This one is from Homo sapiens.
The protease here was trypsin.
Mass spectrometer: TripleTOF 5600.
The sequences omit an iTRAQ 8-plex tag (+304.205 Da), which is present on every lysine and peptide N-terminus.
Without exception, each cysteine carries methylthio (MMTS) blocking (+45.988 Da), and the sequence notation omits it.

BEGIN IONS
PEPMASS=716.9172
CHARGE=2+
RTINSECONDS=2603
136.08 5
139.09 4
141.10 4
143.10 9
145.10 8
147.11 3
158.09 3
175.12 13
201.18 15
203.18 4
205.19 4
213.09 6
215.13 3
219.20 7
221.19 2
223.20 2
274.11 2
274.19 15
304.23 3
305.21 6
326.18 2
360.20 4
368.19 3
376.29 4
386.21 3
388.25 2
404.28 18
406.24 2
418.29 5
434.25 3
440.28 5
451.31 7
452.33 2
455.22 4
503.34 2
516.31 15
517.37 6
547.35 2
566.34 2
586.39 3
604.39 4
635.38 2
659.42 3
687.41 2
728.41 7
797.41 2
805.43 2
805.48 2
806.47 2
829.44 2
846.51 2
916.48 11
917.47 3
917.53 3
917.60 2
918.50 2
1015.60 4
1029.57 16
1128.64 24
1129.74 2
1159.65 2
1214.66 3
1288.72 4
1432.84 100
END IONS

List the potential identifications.
VLSTPDLEVR (near certain)

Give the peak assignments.
158.09 (y1-NH3); 175.12 (y1); 274.19 (y2); 305.21 (intact tag); 376.29 (a1); 386.21 (y3-NH3); 404.28 (b1); 516.31 (y4); 517.37 (b2); 586.39 (b3-H2O); 604.39 (b3); 728.41 (y6); 829.44 (y7); 916.48 (y8); 917.53 (b6); 1029.57 (y9); 1159.65 (b8); 1432.84 (precursor)

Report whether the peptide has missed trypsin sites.
Zero.